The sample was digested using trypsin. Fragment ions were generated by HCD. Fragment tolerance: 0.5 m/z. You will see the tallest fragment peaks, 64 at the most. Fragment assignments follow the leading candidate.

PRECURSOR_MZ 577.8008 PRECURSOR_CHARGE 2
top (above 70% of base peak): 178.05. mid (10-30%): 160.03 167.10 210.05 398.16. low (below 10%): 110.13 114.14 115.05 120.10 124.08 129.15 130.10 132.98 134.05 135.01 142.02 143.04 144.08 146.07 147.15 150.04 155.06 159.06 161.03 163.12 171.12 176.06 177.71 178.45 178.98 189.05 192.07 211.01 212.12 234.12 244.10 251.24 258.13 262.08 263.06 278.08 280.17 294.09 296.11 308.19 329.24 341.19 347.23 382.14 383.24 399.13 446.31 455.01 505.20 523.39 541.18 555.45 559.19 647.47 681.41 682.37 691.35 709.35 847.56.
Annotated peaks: y1 +K (147.15), y3 +AE (347.23), b2 +[Carbamidomethyl]-HI (308.19), b4 2+ +NT (262.08), y1-H2O (129.15), y2-H2O (258.13), b5-H2O (691.35), a1 (167.10), a2 (280.17), imm H (110.13), imm W (159.06)
Candidate peptides:
1. [Carbamidomethyl]-HINTWVAEK (35%)
2. H[Carbamidomethyl]INTWVAEK (25%)
The doubt is over which residue is modified.
Neutral mass: 1153.587 Da